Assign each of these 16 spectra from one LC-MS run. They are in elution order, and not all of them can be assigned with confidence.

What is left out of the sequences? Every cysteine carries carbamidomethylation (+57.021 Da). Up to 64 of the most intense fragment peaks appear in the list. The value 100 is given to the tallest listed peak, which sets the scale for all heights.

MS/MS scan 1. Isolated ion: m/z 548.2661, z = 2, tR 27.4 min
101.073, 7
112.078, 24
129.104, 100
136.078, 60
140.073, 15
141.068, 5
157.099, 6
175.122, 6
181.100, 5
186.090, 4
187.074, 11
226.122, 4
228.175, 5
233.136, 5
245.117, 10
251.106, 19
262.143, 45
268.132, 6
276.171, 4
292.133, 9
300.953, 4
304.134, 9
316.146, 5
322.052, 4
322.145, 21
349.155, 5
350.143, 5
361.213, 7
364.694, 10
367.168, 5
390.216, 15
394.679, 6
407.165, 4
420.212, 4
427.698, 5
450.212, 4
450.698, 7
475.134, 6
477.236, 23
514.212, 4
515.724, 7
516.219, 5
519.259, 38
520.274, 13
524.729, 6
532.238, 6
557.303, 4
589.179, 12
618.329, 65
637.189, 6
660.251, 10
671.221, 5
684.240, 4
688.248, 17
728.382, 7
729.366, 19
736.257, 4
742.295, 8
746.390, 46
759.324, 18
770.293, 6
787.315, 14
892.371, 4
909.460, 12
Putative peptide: AN(+0.98)YQVENTR
Estimated confidence: 98%
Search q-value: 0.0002
Protein's organism: Brochothrix thermosphacta
Labelled peaks: 618.329 y5 | 136.078 imm(Y) | 746.390 y6 | 519.259 y4 | 322.145 a3 | 729.366 y6-NH3 | 390.216 y3 | 909.460 y7 | 187.074 b2 | 364.694 y6-H2O++ | 728.382 y6-H2O | 101.073 imm(Q) | 175.122 y1 | 350.143 b3 | 407.165 int. N(+0.98)YQ | 276.171 y2

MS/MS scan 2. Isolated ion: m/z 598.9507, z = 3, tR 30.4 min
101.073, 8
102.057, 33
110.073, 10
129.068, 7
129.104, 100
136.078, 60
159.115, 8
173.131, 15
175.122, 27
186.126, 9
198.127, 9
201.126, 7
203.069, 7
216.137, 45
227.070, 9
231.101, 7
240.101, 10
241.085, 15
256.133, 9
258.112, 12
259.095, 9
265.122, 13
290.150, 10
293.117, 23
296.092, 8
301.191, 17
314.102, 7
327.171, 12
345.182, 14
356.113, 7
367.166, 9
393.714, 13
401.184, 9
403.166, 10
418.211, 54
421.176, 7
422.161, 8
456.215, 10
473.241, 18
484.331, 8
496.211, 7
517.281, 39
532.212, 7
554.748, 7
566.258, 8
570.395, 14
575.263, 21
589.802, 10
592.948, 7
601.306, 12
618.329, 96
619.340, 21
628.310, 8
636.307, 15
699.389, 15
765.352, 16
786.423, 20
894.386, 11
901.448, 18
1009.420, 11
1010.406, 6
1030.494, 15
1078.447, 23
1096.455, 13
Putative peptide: SKEQYEEDS(-18.01)VTVQDR
Estimated confidence: 30%
Runners-up: SKEQYEEDSVT(-18.01)VQDR (5%)
Labelled peaks (top candidate): 618.329 y5 | 136.078 imm(Y) | 418.211 y3 | 216.137 b2 | 517.281 y4 | 102.057 imm(E) | 175.122 y1 | 293.117 int. YE | 1078.447 b9 | 786.423 y7 | 473.241 b4 | 901.448 y8 | 765.352 b6 | 173.131 int. VT-CO | 636.307 b5 | 1030.494 y9 | 699.389 y6-H2O | 241.085 int. EE-H2O | 345.182 b3 | 265.122 int. YE-CO | 393.714 y7++ | 258.112 int. EQ | 601.306 y5-NH3 | 327.171 b3-H2O | 1009.420 b8 | 456.215 b4-NH3 | 240.101 int. EQ-H2O | 403.166 int. EQY-H2O | 290.150 y2 | 259.095 int. EE | 401.184 y3-NH3 | 198.127 b2-H2O | 101.073 imm(Q) | 296.092 int. EDS(-18.01)-H2O | 422.161 int. YEE | 421.176 int. EQY | 496.211 b8-H2O++ | 231.101 int. EE-CO | 314.102 int. EDS(-18.01) | 201.126 int. VT | 592.948 p-H2O+++

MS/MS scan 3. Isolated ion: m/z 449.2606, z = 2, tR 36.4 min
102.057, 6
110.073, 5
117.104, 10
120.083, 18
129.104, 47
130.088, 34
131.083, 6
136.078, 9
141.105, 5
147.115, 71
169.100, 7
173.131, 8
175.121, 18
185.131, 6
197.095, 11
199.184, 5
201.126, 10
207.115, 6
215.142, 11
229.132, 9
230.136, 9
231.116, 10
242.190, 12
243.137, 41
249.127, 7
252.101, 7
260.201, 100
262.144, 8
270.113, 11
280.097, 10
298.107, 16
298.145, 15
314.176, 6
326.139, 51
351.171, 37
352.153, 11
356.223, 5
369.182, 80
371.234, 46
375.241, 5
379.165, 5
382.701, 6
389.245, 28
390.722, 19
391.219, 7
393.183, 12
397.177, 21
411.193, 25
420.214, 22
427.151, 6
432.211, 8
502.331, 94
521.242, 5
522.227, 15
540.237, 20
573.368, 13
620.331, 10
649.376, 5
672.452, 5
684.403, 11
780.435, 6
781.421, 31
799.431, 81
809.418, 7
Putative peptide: VNE(-18.01)ALEIK
Estimated confidence: 90%
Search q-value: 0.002
Protein's organism: Brochothrix thermosphacta
Labelled peaks: 260.201 y2 | 502.331 y4 | 147.115 y1 | 129.104 y1-H2O | 371.234 y3-H2O | 130.088 y1-NH3 | 781.421 y7-NH3 | 389.245 y3 | 390.722 y7-H2O++ | 573.368 y5 | 242.190 y2-H2O | 197.095 b2-NH3 | 684.403 y6 | 314.176 int. ALE | 780.435 y7-H2O | 102.057 imm(E) | 379.165 b4-NH3 | 356.223 int. LEI

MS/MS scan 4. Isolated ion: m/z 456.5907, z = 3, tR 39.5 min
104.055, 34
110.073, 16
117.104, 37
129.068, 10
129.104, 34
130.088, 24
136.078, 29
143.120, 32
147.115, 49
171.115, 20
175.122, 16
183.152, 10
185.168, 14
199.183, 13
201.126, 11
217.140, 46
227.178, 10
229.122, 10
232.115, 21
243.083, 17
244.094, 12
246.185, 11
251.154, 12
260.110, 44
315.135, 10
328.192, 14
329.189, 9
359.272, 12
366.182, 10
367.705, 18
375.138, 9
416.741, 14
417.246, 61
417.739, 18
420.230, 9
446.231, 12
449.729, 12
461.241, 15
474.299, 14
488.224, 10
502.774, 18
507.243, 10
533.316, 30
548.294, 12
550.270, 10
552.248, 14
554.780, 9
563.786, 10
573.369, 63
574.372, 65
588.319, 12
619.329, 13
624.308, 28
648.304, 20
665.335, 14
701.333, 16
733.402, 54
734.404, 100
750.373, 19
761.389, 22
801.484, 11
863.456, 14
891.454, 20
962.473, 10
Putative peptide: KYQIPIYANEK isolated at M+1
Estimated confidence: 75%
Labelled peaks: 147.115 y1 | 129.104 y1-H2O | 533.316 b4 | 136.078 imm(Y) | 624.308 y5 | 130.088 y1-NH3 | 461.241 y4 | 420.230 b3

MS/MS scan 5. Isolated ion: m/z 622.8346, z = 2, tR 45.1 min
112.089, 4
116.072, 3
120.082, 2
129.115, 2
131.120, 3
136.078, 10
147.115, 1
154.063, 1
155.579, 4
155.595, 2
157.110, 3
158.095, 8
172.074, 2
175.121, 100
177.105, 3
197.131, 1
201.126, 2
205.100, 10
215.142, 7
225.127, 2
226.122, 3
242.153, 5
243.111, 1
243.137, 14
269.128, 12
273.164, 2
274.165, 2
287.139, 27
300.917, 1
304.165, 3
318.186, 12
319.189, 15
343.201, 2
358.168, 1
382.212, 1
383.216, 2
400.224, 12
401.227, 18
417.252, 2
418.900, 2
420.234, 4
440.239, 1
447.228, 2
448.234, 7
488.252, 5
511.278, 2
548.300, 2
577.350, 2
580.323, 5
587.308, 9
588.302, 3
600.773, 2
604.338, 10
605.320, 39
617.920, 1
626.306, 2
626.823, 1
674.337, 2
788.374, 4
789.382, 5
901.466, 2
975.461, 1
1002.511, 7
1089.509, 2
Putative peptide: LQTINWPSER isolated at M+1
Estimated confidence: 98%
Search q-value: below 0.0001
Protein's organism: Brochothrix thermosphacta
Labelled peaks: 175.121 y1 | 287.139 y2-NH3 | 158.095 y1-NH3 | 1002.511 y8 | 789.382 y6 M+1 | 488.252 y4 | 242.153 b2 | 788.374 y6 | 112.089 imm(R-NH3) | 304.165 y2 | 157.110 y1-H2O | 225.127 b2-NH3 | 901.466 y7 | 343.201 b3 | 129.115 imm(R) | 674.337 y5

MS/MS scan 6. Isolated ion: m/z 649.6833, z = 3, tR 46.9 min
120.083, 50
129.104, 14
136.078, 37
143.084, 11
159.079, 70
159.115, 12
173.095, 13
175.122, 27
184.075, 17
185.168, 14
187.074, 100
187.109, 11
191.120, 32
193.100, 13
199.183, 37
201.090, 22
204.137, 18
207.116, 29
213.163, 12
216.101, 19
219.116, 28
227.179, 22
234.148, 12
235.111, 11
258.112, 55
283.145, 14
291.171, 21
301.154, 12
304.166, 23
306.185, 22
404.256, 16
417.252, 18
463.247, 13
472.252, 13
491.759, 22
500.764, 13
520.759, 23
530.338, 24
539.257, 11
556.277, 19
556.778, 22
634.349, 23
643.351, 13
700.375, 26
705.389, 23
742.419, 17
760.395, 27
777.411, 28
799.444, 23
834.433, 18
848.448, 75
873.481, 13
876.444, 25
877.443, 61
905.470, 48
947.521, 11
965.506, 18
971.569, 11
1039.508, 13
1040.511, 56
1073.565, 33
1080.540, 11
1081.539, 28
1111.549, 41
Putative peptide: unidentified

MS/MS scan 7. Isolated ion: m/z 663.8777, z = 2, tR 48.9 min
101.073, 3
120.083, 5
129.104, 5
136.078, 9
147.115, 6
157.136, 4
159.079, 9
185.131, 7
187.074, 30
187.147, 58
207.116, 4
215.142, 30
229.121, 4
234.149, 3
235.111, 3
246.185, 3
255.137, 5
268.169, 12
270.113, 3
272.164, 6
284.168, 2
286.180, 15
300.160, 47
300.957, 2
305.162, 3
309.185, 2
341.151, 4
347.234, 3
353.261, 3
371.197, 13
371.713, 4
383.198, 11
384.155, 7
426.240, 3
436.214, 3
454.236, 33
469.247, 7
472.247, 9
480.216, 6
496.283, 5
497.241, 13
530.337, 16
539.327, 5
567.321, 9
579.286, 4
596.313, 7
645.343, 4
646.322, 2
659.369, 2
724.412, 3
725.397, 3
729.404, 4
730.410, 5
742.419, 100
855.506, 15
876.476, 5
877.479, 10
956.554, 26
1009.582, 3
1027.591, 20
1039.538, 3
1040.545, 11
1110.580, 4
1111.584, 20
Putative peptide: DALATIPN(+0.98)GNIVK
Estimated confidence: 95%
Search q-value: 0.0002
Labelled peaks: 742.419 y7 | 187.147 int. TI-CO | 300.160 b3 | 454.236 b5-H2O | 187.074 b2 | 215.142 int. TI | 956.554 y9 | 1027.591 y10 | 530.337 y5 | 286.180 int. LAT | 855.506 y8 | 371.197 b4 | 497.241 int. PN(+0.98)GNI | 268.169 int. LAT-H2O | 383.198 int. IPN(+0.98)G | 472.247 b5 | 567.321 b6-H2O | 159.079 a2 | 384.155 int. PN(+0.98)GN | 596.313 int. PN(+0.98)GNIV | 185.131 int. AL | 272.164 a3 | 147.115 y1 | 129.104 y1-H2O | 371.713 y7++ | 157.136 int. AL-CO | 246.185 y2 | 725.397 y7-NH3 | 1009.582 y10-H2O | 270.113 int. PN(+0.98)G

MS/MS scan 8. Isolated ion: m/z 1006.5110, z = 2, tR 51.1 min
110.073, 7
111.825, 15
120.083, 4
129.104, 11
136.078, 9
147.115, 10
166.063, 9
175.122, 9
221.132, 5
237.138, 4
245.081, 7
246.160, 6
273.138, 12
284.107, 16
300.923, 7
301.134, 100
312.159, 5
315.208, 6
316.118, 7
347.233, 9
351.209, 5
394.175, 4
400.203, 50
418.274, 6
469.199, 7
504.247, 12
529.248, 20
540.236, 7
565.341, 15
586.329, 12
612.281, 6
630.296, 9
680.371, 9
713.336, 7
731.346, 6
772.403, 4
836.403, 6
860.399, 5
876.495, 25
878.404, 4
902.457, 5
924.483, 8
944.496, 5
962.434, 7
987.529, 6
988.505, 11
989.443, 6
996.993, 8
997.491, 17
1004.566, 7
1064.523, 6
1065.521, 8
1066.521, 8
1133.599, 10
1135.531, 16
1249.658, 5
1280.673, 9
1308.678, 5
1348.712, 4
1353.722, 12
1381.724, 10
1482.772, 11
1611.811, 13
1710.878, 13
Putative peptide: YHVETTFEQPVDFASIK isolated at M+1
Estimated confidence: 99%
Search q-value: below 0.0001
Protein's organism: Brochothrix thermosphacta
Labelled peaks: 301.134 b2 | 400.203 b3 | 876.495 y8 | 529.248 b4 | 997.491 p-NH3++ | 1135.531 b9 | 565.341 y5 | 1611.811 y14 | 1710.878 y15 | 273.138 a2 | 129.104 y1-H2O | 1482.772 y13 | 1133.599 y10 | 1381.724 y12 | 147.115 y1 | 1280.673 y11 | 347.233 y3 | 630.296 b5 | 680.371 y6 | 136.078 imm(Y) | 924.483 y16++ | 713.336 b6-H2O | 110.073 imm(H) | 987.529 y9-NH3 | 418.274 y4 | 989.443 b8-H2O | 612.281 b5-H2O | 731.346 b6 | 860.399 b7-H2O | 312.159 int. PVD | 120.083 imm(F) | 237.138 int. HV

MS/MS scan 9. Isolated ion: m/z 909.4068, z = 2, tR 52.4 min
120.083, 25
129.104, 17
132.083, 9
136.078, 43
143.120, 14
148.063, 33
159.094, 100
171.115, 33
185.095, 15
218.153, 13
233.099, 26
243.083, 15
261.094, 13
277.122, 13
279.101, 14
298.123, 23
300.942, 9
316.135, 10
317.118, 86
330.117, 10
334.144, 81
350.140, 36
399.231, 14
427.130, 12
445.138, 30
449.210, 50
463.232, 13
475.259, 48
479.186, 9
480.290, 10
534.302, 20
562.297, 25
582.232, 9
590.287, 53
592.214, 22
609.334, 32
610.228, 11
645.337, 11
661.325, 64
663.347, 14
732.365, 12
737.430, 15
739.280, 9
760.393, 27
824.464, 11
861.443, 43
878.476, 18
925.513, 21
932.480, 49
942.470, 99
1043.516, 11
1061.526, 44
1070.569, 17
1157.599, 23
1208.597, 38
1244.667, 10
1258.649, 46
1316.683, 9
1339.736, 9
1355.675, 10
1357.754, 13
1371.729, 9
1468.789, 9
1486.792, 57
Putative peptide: EMSDFFEATVAN(+0.98)GAEAK
Estimated confidence: 99%
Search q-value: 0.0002
Protein's organism: Brochothrix thermosphacta
Labelled peaks: 661.325 y7 | 590.287 y6 | 449.210 int. FEAT | 932.480 y10 | 475.259 y5 | 1061.526 y11 | 861.443 y9 | 1208.597 y12 | 350.140 int. SDF | 760.393 y8 | 233.099 a2 | 120.083 imm(F) | 592.214 b5-H2O | 129.104 y1-H2O | 243.083 b2-H2O | 218.153 y2 | 261.094 b2 | 610.228 b5 | 1043.516 y11-H2O | 1355.675 y13 | 330.117 b3-H2O | 739.280 b6-H2O | 582.232 a5

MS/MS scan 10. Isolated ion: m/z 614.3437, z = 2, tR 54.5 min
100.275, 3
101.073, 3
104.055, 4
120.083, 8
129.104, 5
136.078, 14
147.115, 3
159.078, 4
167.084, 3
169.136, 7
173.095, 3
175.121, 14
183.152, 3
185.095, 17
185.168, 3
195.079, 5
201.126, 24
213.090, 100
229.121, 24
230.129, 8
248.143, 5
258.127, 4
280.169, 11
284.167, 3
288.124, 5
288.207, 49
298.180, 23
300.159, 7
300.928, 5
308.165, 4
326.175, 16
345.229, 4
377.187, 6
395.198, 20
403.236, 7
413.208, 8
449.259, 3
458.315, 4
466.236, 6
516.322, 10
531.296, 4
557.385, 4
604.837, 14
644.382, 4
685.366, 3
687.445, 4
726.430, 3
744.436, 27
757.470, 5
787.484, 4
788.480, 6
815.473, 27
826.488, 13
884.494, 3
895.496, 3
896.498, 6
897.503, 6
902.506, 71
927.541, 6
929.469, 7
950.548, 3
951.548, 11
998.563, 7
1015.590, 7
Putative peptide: (+26.02)-EGISAEVIDLR
Estimated confidence: 85%
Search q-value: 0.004
Protein's organism: Brochothrix thermosphacta
Labelled peaks: 213.090 b2 | 902.506 y8 | 288.207 y2 | 815.473 y7 | 744.436 y6 | 229.121 int. EV | 201.126 int. IS | 298.180 a3 | 395.198 b4-H2O | 185.095 a2 | 326.175 b3 | 175.121 y1 | 516.322 y4 | 413.208 b4 | 403.236 y3 | 1015.590 y9 | 998.563 y9-NH3 | 300.159 int. AEV | 466.236 b5-H2O | 195.079 b2-H2O | 288.124 int. SAE | 159.078 int. SA | 308.165 b3-H2O | 884.494 y8-H2O | 726.430 y6-H2O

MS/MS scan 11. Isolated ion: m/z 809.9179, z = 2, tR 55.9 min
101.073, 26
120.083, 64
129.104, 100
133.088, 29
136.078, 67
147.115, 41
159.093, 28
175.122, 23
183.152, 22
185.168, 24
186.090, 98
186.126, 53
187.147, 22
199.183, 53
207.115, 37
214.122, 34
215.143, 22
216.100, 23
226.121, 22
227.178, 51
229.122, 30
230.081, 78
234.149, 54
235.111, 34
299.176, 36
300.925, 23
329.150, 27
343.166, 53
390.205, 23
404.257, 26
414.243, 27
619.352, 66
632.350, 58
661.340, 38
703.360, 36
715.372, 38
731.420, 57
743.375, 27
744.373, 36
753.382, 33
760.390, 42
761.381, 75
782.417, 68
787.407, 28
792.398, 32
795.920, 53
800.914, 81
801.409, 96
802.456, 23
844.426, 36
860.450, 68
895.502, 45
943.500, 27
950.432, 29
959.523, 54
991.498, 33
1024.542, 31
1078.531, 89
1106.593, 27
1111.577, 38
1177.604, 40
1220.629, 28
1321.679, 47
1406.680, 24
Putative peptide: VLDNVSFTLDRDD(-18.01)K
Estimated confidence: 55%
Runners-up: VLDNVSFTLD(-18.01)RDDK (5%); VLDNVSFTLDRD(-18.01)DK (5%)
Labelled peaks (top candidate): 129.104 y1-H2O | 801.409 p-NH3++ | 1078.531 y9 | 800.914 p-H2O++ | 120.083 imm(F) | 343.166 int. LDN | 760.390 y13++ | 147.115 y1 | 1177.604 y10 | 844.426 y7 | 991.498 y8 | 743.375 y6 | 329.150 int. DNV | 185.168 a2 | 1406.680 y12 | 226.121 y2-H2O

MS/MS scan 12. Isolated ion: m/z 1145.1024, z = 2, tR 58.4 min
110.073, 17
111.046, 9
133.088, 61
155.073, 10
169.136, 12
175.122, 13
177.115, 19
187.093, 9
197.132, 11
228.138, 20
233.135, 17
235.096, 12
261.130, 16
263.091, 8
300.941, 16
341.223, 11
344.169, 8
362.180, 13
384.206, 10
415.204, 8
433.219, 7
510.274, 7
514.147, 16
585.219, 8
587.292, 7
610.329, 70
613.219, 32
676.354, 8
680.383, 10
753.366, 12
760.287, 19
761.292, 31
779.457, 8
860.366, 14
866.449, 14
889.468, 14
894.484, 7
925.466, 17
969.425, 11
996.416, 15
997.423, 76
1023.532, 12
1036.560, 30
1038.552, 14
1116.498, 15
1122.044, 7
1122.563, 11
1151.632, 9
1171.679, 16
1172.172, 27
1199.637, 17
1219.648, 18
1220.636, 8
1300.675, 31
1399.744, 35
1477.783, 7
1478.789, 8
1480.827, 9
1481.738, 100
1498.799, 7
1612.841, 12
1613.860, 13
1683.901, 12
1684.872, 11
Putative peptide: M(+15.99)ITATAANVVTYGIINESTFR isolated at M+1
Estimated confidence: 99%
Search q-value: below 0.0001
Protein's organism: Brochothrix thermosphacta
Labelled peaks: 1399.744 y12 | 1300.675 y11 | 1036.560 y9 | 1199.637 y10 | 233.135 a2 | 261.130 b2 | 889.468 b9 | 866.449 y7 | 362.180 b3 | 175.122 y1 | 1683.901 y15 | 753.366 y6 | 1612.841 y14 | 341.223 int. IIN | 197.132 b2-CH4SO | 415.204 b4-H2O | 344.169 b3-H2O | 433.219 b4 | 1498.799 y13 | 510.274 y4 | 587.292 b6-H2O

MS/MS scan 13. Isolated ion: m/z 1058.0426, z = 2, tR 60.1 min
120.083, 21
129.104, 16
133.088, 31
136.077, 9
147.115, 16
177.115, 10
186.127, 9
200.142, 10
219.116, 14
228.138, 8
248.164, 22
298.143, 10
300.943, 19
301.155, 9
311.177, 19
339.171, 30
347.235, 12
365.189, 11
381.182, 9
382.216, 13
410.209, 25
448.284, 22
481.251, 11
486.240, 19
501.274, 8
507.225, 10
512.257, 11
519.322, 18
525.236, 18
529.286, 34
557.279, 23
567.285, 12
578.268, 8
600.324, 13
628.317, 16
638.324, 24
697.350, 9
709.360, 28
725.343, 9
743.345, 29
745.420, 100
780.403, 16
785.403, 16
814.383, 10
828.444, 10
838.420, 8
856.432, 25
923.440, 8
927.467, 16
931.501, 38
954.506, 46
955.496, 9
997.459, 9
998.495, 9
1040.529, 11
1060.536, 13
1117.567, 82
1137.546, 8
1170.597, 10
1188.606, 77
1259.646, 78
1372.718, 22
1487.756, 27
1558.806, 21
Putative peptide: FAAN(-17.03)GLADLAAGEWPEATVTK
Estimated confidence: 70%
Labelled peaks: 745.420 y7 | 1117.567 y10 | 1259.646 y12 | 1188.606 y11 | 931.501 y8 | 529.286 a6 | 339.171 int. AN(-17.03)GL | 743.345 b8 | 1487.756 y14 | 856.432 b9 | 557.279 b6 | 448.284 y4 | 1372.718 y13 | 248.164 y2 | 1558.806 y15 | 120.083 imm(F) | 519.322 y5 | 628.317 b7 | 927.467 b10 | 129.104 y1-H2O | 147.115 y1 | 219.116 b2 | 600.324 a7 | 1060.536 y9 | 347.235 y3 | 298.143 int. PEA | 1170.597 y11-H2O | 725.343 b8-H2O | 838.420 b9-H2O

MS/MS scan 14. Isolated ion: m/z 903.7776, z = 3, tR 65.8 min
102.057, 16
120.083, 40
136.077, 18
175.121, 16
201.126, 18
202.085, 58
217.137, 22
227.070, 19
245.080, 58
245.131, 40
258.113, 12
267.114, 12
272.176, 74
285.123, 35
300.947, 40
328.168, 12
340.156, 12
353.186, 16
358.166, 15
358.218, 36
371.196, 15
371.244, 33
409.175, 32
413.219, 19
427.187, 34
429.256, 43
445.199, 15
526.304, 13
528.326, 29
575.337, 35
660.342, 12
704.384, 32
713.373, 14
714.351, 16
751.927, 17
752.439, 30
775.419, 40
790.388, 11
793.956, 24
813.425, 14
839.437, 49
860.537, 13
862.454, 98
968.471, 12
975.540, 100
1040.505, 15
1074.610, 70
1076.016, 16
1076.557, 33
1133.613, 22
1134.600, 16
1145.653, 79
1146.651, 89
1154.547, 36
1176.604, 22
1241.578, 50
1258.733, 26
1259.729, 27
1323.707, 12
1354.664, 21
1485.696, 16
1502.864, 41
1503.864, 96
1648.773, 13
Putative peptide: EDLSLAGNFLYMLSGEEPSELHEK isolated at M+1
Estimated confidence: 99%
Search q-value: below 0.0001
Protein's organism: Brochothrix thermosphacta
Labelled peaks: 245.080 b2 | 1241.578 y11 | 839.437 y7 | 120.083 imm(F) | 1154.547 y10 | 427.187 b4-H2O | 1354.664 y12 | 227.070 b2-H2O | 413.219 y3 | 136.077 imm(Y) | 102.057 a1 | 1485.696 y13 | 1076.016 y19++ | 1040.505 y18++ | 358.166 b3 | 445.199 b4 | 526.304 y4 | 1648.773 y14 | 340.156 b3-H2O | 968.471 y8

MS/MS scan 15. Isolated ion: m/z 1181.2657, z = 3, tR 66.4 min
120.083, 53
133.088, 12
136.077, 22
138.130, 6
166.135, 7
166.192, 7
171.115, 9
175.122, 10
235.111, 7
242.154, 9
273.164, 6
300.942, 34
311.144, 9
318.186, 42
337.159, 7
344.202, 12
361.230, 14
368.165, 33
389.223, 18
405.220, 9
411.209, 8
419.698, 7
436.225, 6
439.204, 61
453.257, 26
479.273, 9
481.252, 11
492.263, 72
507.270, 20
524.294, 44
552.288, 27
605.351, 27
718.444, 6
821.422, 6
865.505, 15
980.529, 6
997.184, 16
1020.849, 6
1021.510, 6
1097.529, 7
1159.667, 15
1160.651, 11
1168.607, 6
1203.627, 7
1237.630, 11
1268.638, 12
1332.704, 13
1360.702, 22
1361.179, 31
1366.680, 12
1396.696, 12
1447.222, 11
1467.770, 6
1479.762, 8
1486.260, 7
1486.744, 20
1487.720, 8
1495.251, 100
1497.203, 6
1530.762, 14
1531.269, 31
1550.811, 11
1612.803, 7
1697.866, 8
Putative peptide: LGFYAPTAGQEASQ(+0.98)LATHFALEQEDFILPGYR
Estimated confidence: 70%
Runners-up: LGFYAPTAGQ(+0.98)EASQLATHFALEQEDFILPGYR (20%)
Protein's organism: Brochothrix thermosphacta
Labelled peaks (top candidate): 492.263 y4 | 439.204 int. GFYA | 120.083 imm(F) | 524.294 a5 | 318.186 b3 | 368.165 int. GFY | 1361.179 y24++ | 1531.269 y28++ | 605.351 y5 | 552.288 b5 | 453.257 a4 | 136.077 imm(Y) | 1486.744 y27-H2O++ | 865.505 y7 | 1366.680 y11 | 1268.638 y22++ | 1396.696 y25++ | 481.252 b4 | 1237.630 y10 | 1550.811 y13 | 1447.222 y26++ | 175.122 y1 | 171.115 b2 | 311.144 int. FY | 1697.866 y14 | 1479.762 y12 | 1612.803 y29++ | 235.111 int. YA | 980.529 y8 | 1168.607 y20++ | 821.422 b8

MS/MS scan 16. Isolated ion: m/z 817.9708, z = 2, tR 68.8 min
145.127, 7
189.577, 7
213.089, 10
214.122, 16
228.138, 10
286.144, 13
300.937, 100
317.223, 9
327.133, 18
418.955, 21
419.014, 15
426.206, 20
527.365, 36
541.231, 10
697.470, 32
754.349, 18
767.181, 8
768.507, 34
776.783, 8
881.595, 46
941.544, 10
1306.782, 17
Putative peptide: (+43.01)-GIDPDNVLAGLPIGIK
Estimated confidence: 85%
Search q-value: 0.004
Protein's organism: Brochothrix thermosphacta
Labelled peaks: 881.595 y9 | 527.365 y5 | 768.507 y8 | 697.470 y7 | 426.206 b4 | 754.349 b7 | 327.133 int. PDN | 1306.782 y13 | 214.122 b2 | 213.089 int. DP | 541.231 b5 | 317.223 y3

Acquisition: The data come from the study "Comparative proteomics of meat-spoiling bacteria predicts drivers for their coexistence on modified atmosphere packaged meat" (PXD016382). Conditions of this sample: material: bacterial cells; medium: meat simulation medium; time: exponential growth phase. Digest: trypsin. Instrument = Q Exactive HF-X; fragmentation = HCD.